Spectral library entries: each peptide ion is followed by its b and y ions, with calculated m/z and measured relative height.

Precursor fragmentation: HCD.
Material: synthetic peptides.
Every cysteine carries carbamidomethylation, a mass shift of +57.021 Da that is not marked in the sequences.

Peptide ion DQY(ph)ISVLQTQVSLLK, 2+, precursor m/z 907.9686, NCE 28
244.093 32% (b2) | 260.197 5% (y2) | 460.313 20% (y4) | 487.122 100% (b3) | 559.381 6% (y5) | 600.207 32% (b4) | 687.239 5% (b5) | 687.440 12% (y6) | 788.488 24% (y7) | 916.546 40% (y8) |
1029.630 71% (y9) | 1128.699 21% (y10) | 1215.731 91% (y11) | 1328.815 27% (y12) | 1571.844 15% (y13)

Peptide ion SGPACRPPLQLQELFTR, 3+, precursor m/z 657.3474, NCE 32
145.061 11% (b2) | 175.119 9% (y1) | 242.114 18% (b3) | 276.167 6% (y2) | 313.151 8% (b4) | 315.145 1% (b6^2) | 363.671 5% (b7^2) | 397.214 8% (y6^2) | 412.198 5% (b8^2) | 423.235 14% (y3) |
468.740 2% (b9^2) | 517.785 6% (y8^2) | 532.769 17% (b10^2) | 536.319 25% (y4) | 589.311 2% (b11^2) | 629.282 11% (b6) | 665.362 47% (y5) | 671.380 23% (y11^2) | 717.862 2% (b13^2) | 749.430 27% (y12^2) |
793.420 59% (y6) | 829.446 100% (y13^2) | 864.964 99% (y14^2) | 906.504 43% (y7) | 913.491 48% (y15^2) | 936.472 14% (b9) | 942.001 3% (y16^2) | 1034.563 13% (y8) | 1064.531 12% (b10) | 1244.700 2% (y10) |
1341.753 5% (y11)

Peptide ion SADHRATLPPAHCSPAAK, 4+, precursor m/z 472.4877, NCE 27
147.113 23% (y1) | 159.076 23% (b2) | 218.150 5% (y2) | 274.103 5% (b3) | 370.178 9% (b7^2) | 385.684 23% (y7^2) | 386.240 9% (y4) | 418.883 5% (b12^3) | 426.720 23% (b8^2) | 469.729 9% (y9^2) |
473.272 5% (y5) | 475.246 14% (b9^2) | 492.930 9% (y14^3) | 501.237 14% (b14^3) | 518.256 45% (y10^2) | 523.773 9% (b10^2) | 538.616 55% (y15^3) | 557.267 14% (b16^3) | 559.291 23% (b11^2) | 576.958 100% (y16^3) |
580.946 5% (b17^3) | 600.637 23% (y17^3) | 633.302 32% (y6) | 751.352 9% (b14^2) | 770.361 9% (y7) | 835.397 18% (b16^2) | 852.432 14% (b8)

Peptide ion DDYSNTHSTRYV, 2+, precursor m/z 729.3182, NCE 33
231.061 26% (b2) | 281.150 6% (y2) | 381.698 14% (y6^2) | 394.124 23% (b3) | 432.222 10% (y7^2) | 437.251 11% (y3) | 481.157 14% (b4) | 489.244 9% (y8^2) | 532.760 34% (y9^2) | 538.298 23% (y4) |
589.247 16% (b10^2) | 614.291 32% (y10^2) | 625.330 100% (y5) | 670.779 11% (b11^2) | 671.805 13% (y11^2) | 696.247 7% (b6) | 762.389 88% (y6) | 833.306 6% (b7) | 863.437 48% (y7) | 977.480 45% (y8) |
1064.512 60% (y9) | 1227.575 9% (y10)

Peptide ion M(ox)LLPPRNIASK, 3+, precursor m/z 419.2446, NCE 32
147.113 14% (y1) | 234.145 14% (y2) | 261.127 11% (b2) | 305.182 4% (y3) | 374.211 9% (b3) | 393.235 9% (y7^2) | 441.761 100% (y8^2) | 498.303 18% (y9^2) | 532.309 2% (y5) | 785.463 18% (y7) |
882.516 9% (y8)

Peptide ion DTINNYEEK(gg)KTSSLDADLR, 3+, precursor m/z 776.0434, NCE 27
175.119 6% (y1) | 217.082 29% (b2) | 288.203 72% (y2) | 330.166 6% (b3) | 444.209 7% (b4) | 474.267 15% (y4) | 558.252 8% (b5) | 589.294 25% (y5) | 674.365 11% (y11^2) | 702.378 18% (y6) |
725.844 4% (b11^2) | 738.886 14% (y12^2) | 789.410 32% (y7) | 803.408 23% (y13^2) | 876.442 60% (y8) | 884.939 37% (y14^2) | 941.961 43% (y15^2) | 977.490 44% (y9) | 998.982 100% (y16^2) | 1019.964 7% (b17^2) |
1055.524 25% (y17^2)

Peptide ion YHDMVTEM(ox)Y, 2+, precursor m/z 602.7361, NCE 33
182.081 67% (y1) | 301.130 100% (b2) | 329.117 64% (y2) | 416.156 86% (b3) | 547.197 53% (b4) | 646.265 70% (b5) | 747.313 21% (b6) | 876.356 48% (b7) | 1023.391 11% (b8)

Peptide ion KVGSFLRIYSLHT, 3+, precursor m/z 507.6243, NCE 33
120.066 21% (y1) | 228.171 14% (b2) | 257.124 88% (y2) | 370.208 5% (y3) | 394.742 5% (b7^2) | 451.285 2% (b8^2) | 457.241 7% (y4) | 532.816 5% (b9^2) | 575.324 2% (y9^2) | 576.332 30% (b10^2) |
620.304 5% (y5) | 632.874 33% (b11^2) | 647.351 100% (y11^2) | 696.885 60% (y12^2) | 701.404 2% (b12^2) | 733.388 2% (y6)

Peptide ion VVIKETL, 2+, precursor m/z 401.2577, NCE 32
132.102 34% (y1) | 199.144 57% (b2) | 233.150 12% (y2) | 362.192 12% (y3) | 490.287 93% (y4) | 569.366 8% (b5) | 603.371 100% (y5) | 670.413 7% (b6) | 702.440 17% (y6)

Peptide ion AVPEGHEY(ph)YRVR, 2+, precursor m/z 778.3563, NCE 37
171.113 5% (b2) | 175.119 16% (y1) | 274.187 6% (y2) | 430.288 3% (y3) | 551.745 18% (y7^2) | 580.256 45% (y8^2) | 593.352 7% (y4) | 693.304 100% (y10^2) | 742.838 4% (y11^2) | 836.381 22% (y5) |
965.424 28% (y6) | 1102.483 6% (y7) | 1159.504 13% (y8) | 1385.600 3% (y10)

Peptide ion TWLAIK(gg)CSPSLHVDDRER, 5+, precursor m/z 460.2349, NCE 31
175.119 12% (y1) | 230.635 8% (y3^2) | 288.148 58% (y4^2) | 304.162 2% (y2) | 309.486 6% (y7^3) | 376.191 2% (y9^3) | 395.196 12% (y6^2) | 401.218 14% (b3) | 408.542 24% (y10^3) | 437.553 6% (y11^3) |
460.263 31% (y3) | 463.726 34% (y7^2) | 472.255 8% (b4) | 490.897 7% (y12^3) | 520.268 17% (y8^2) | 563.784 34% (y9^2) | 571.609 23% (y13^3) | 575.290 7% (y4) | 609.304 10% (y14^3) | 612.310 100% (y10^2) |
613.302 21% (b15^3) | 632.983 6% (y15^3) | 655.826 38% (y11^2) | 690.317 4% (y5) | 735.841 61% (y12^2) | 789.385 5% (y6) | 856.910 14% (y13^2) | 913.452 2% (y14^2)

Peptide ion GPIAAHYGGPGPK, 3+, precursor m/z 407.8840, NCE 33
147.113 6% (y1) | 155.081 52% (b2) | 244.166 22% (y2) | 268.166 4% (b3) | 301.187 6% (y3) | 384.195 3% (b8^2) | 398.240 19% (y4) | 406.706 98% (y8^2) | 442.225 27% (y9^2) | 455.261 14% (y5) |
461.233 3% (b10^2) | 477.743 44% (y10^2) | 512.283 67% (y6) | 534.285 26% (y11^2) | 675.346 100% (y7) | 767.383 2% (b8) | 812.405 18% (y8) | 824.405 5% (b9) | 883.442 15% (y9) | 954.479 7% (y10)